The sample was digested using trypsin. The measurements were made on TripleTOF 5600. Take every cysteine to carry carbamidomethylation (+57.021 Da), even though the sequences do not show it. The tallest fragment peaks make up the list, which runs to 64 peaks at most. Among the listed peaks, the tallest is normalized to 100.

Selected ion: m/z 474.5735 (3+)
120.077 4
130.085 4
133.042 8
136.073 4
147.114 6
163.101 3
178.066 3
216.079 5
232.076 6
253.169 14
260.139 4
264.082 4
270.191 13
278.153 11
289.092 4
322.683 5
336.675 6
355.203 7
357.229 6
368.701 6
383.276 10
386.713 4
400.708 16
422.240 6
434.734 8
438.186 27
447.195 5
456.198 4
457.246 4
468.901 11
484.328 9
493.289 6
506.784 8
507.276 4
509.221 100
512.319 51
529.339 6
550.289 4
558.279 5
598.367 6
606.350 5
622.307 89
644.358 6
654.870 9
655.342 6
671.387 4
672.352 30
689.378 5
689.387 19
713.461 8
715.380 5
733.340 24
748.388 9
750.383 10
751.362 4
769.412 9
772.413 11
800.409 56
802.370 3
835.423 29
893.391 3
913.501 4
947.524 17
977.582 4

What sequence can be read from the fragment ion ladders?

The precursor at m/z 474.5735 with charge 3+ has a neutral mass of 1420.699 Da.

Start at 19.018 (water plus a proton) and follow the y series from the C-terminus:
y1 147.114: +128.096 = K
y2 278.153: +131.039 = M
y3 438.186: +160.033 = C(+57.02)
y4 509.221: +71.035 = A
y5 622.307: +113.086 = L/I
MH+ exceeds the last y ion by 799.40, corresponding to residues not identified by this step

b ions read from the N-terminal end; the starting point is a proton (1.007):
b2 270.191: +269.184 = a gap that could be L/I + R
b3 383.276: +113.085 = L/I
b4 512.319: +129.043 = E
b5 672.352: +160.033 = C(+57.02)
b6 800.409: +128.057 = Q
b7 913.501: +113.092 = L/I

So far the sequence reads <gap 269.184>LECQLACMK, with masses in place of the unread parts. Each L may be isoleucine.

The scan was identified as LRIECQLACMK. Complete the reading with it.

269.184 Da is LR, whose residues add up to 269.185.
Calculated mass 1420.699 Da; observed 1420.699 Da.

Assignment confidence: very strong
What each peak is: 130.085 (y1-NH3), 133.042 (imm C(cam)), 147.114 (y1), 232.076 (internal AC), 253.169 (b2-NH3), 270.191 (b2), 278.153 (y2), 336.675 (b5(2+)), 383.276 (b3), 400.708 (b6(2+)), 438.186 (y3), 447.195 (y7-NH3(2+)), 457.246 (b7(2+)), 468.901 (parent-NH3(3+)), 484.328 (a4), 509.221 (y4), 512.319 (b4), 622.307 (y5), 644.358 (a5), 672.352 (b5), 733.340 (y6-NH3), 772.413 (a6), 800.409 (b6), 913.501 (b7)